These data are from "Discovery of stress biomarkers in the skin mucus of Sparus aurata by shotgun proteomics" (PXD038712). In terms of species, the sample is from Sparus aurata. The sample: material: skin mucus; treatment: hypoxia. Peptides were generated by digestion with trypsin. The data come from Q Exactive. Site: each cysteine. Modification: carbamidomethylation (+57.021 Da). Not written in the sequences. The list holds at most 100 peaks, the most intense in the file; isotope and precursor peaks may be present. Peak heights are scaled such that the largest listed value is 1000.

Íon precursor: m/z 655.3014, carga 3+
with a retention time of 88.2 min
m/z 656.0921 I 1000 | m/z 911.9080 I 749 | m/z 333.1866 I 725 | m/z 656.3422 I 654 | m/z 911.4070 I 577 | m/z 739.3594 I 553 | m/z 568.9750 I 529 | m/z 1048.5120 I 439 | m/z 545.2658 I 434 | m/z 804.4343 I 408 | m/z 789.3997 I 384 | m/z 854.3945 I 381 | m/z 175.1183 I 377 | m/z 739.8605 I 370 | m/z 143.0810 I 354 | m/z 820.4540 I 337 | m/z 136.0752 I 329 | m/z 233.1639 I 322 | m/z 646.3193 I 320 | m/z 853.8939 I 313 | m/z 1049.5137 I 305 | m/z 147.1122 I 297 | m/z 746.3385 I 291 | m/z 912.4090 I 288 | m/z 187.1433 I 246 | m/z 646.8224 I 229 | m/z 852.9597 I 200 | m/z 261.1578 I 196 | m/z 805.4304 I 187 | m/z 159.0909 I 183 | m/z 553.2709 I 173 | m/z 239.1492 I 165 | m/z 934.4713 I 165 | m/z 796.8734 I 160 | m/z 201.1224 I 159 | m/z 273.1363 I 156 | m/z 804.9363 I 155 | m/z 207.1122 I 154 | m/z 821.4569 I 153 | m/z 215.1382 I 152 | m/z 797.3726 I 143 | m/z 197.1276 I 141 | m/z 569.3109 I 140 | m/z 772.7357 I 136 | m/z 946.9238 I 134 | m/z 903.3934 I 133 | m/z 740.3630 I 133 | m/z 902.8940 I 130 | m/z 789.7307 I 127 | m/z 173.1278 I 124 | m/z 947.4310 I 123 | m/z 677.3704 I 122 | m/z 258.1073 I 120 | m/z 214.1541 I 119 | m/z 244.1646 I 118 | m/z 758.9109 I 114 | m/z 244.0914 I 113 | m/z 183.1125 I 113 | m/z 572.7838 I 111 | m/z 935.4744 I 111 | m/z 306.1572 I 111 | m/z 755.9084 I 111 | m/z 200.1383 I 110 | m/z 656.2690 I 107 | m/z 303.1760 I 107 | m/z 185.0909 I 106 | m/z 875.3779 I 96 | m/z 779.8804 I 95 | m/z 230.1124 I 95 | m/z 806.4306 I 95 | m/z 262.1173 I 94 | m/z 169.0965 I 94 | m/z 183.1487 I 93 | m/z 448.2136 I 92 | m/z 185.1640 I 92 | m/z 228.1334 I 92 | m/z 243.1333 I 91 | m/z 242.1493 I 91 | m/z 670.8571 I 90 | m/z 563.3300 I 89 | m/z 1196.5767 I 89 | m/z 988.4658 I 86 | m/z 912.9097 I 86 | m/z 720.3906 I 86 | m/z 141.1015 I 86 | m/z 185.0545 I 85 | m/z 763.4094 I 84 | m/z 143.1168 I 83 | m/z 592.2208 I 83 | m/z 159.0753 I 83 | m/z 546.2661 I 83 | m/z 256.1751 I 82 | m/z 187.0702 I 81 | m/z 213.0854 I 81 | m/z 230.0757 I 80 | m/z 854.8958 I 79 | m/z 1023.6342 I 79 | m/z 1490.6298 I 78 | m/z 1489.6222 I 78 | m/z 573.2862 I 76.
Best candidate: AADNDWFRLESNPDGTR
Probability: 99%
Chemical formula: C83H122N26O30
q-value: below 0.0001
Protein match: Ubiquitin-fold modifier-conjugating enzyme 1 (UFC1, A0A671VRQ1)
Protein positions: 48-64
Protein's organism: Sparus aurata
Measured neutral mass: 1962.882 Da
Peak assignments: 175.1183 (y_1); 333.1866 (y_3); 448.2136 (y_4); 545.2658 (y_5); 273.1363 (y_5 2+); 746.3385 (y_7); 875.3779 (y_8); 988.4658 (y_9); 572.7838 (y_10 2+); 646.3193 (y_11 2+); 739.3594 (y_12 2+); 796.8734 (y_13 2+); 853.8939 (y_14 2+); 911.4070 (y_15 2+); 946.9238 (y_16 2+); 143.0810 (b_2); 258.1073 (b_3); 902.8940 (y_15-NH3 2+); 230.1124 (a_3); 159.0909 (immonium W); 546.2661 (y_5 iso1); 573.2862 (y_10 2+ iso1); 646.8224 (y_11 2+ iso1); 739.8605 (y_12 2+ iso1); 740.3630 (y_12 2+ iso2); 797.3726 (y_13 2+ iso1); 854.3945 (y_14 2+ iso1); 854.8958 (y_14 2+ iso2); 903.3934 (y_15-NH3 2+ iso1); 911.9080 (y_15 2+ iso1); 912.4090 (y_15 2+ iso2); 912.9097 (y_15 2+ iso3); 947.4310 (y_16 2+ iso1)